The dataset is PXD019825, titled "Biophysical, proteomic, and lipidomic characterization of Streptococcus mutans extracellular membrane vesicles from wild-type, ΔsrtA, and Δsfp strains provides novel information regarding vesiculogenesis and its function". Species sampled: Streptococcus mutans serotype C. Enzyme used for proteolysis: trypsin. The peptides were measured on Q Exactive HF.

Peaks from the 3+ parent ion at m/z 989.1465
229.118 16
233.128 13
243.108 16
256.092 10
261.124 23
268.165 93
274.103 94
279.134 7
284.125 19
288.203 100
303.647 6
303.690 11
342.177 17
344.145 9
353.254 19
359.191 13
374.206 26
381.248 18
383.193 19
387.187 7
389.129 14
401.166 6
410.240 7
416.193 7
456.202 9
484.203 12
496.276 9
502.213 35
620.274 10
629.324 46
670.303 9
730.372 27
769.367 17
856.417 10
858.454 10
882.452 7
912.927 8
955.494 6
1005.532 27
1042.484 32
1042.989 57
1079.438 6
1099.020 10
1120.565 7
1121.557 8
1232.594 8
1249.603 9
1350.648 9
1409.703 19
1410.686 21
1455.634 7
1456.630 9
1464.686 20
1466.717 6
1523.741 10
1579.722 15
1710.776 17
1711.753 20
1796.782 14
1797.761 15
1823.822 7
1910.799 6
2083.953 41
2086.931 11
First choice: TGDLDPAVIPYLMDNTEDFKTPEDIR, probability 0.99
Mods: none; Error: +3.8 ppm; Backbone bonds with an ion: 18 of 25; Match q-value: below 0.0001; Source protein: Acetate kinase (ackA, Q8DS57); Position in protein: 241-266; Order taken from the database: T1-D3, P6-A7, P10-Y11, P22-D24, I25-R26
Fragment matches:
229.118 16 internal DL
233.128 13 internal PY-CO
243.108 16 unassigned
256.092 10 b3-H2O
261.124 23 internal PY
268.165 93 internal PAV
274.103 94 b3
279.134 7 unassigned
284.125 19 internal DPA
288.203 100 y2
303.647 6 unassigned
303.690 11 unassigned
342.177 17 unassigned
344.145 9 internal DLD
353.254 19 unassigned
359.191 13 a4
374.206 26 internal IPY
381.248 18 internal PAVI
383.193 19 internal DPAV
387.187 7 b4
389.129 14 unassigned
401.166 6 internal GDLD
410.240 7 unassigned
416.193 7 unassigned
456.202 9 unassigned
484.203 12 b5-H2O
496.276 9 unassigned
502.213 35 b5
620.274 10 internal PYLMD
629.324 46 y5
670.303 9 b7
730.372 27 y6
769.367 17 b8
856.417 10 unassigned
858.454 10 y7
882.452 7 b9
912.927 8 unassigned
955.494 6 unassigned
1005.532 27 y8
1042.484 32 y17^2+
1042.989 57 y17^2+ isotope
1079.438 6 unassigned
1099.020 10 y18^2+
1120.565 7 y9
1121.557 8 unassigned
1232.594 8 y21^2+
1249.603 9 y10
1350.648 9 y11
1409.703 19 unassigned
1410.686 21 unassigned
1455.634 7 unassigned
1456.630 9 unassigned
1464.686 20 y12
1466.717 6 unassigned
1523.741 10 unassigned
1579.722 15 y13
1710.776 17 y14
1711.753 20 unassigned
1796.782 14 unassigned
1797.761 15 unassigned
1823.822 7 y15
1910.799 6 unassigned
2083.953 41 y17
2086.931 11 unassigned